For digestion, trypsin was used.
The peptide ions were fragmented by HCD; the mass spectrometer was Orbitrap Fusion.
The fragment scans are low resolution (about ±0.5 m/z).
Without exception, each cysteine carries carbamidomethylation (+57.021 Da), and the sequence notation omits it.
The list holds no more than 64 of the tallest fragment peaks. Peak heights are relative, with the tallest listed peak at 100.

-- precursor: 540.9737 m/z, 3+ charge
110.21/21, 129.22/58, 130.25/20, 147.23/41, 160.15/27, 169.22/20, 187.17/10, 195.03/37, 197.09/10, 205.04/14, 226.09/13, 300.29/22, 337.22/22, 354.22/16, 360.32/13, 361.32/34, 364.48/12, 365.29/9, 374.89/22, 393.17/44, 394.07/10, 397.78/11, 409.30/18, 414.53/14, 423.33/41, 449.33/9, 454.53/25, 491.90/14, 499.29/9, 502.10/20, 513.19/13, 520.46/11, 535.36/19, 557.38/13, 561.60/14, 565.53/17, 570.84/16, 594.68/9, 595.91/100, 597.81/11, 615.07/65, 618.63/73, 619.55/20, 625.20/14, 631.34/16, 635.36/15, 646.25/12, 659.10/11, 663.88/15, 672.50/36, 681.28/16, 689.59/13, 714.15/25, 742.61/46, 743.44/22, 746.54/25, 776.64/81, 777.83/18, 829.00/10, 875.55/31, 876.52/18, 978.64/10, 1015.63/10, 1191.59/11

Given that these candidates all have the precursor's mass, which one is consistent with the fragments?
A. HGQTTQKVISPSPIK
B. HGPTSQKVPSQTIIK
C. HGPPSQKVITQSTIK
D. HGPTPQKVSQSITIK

Candidate D. b and y ions matched to peaks: 6 for A, 13 for B, 7 for C and 18 for D.

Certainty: 99%
What each peak is: 147.23: y1, 361.32: y3, 561.60: y5, 689.59: y6, 776.64: y7, 875.55: y8, 615.07: y11^2, 714.15: y13^2, 742.61: y14^2, 195.03: b2, 393.17: b4, 197.09: b4^2, 618.63: b6, 746.54: b7, 423.33: b8^2, 129.22: y1-H2O, 414.53: b8-H2O^2, 565.53: b11-H2O^2, 672.50: b13-H2O^2 or y6-NH3, 535.36: precursor-H2O^3, 110.21: H immonium, 394.07: b4 iso1, 619.55: b6 iso1, 777.83: y7 iso1, 876.52: y8 iso1